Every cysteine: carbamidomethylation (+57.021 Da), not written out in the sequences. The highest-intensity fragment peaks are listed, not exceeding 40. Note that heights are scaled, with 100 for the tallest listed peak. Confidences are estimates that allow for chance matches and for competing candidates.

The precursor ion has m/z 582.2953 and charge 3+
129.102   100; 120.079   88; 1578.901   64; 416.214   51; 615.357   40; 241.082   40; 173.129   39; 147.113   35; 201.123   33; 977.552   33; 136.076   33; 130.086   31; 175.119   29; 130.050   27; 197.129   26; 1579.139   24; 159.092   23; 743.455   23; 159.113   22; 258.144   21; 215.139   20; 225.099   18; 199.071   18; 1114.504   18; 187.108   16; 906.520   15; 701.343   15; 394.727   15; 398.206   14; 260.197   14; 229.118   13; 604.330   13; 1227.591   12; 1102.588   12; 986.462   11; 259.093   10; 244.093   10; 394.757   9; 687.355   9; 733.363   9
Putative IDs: {"(+42.01)-SELDQLRQESEQLK": "99%"}
PTMs: acetylation on the N-terminus | Elemental formula: C72H121N21O29 | Calculated monoisotopic mass: 1743.8639 Da | Share of listed intensity explained: 27% | Bonds covered: 6 of 13 | Protein match: Guanine nucleotide-binding protein subunit beta (A0A3Q0KC86) | Protein positions: 2-15 | Protein's organism: Schistosoma mansoni | Measured neutral mass: 1743.864 Da
Matched peaks:
- y1, 147.113
- y2, 260.197
- y5, 604.330
- y11++, 687.355
- b1, 130.050
- b2, 259.093
- y1-H2O, 129.102
- y1-NH3, 130.086
- b2-H2O, 241.082

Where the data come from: Organism(s): Schistosoma mansoni. Recorded for this sample: material: esophageal fragment; time: adult, 45 days after mouse infection. Proteins were cut into peptides with trypsin.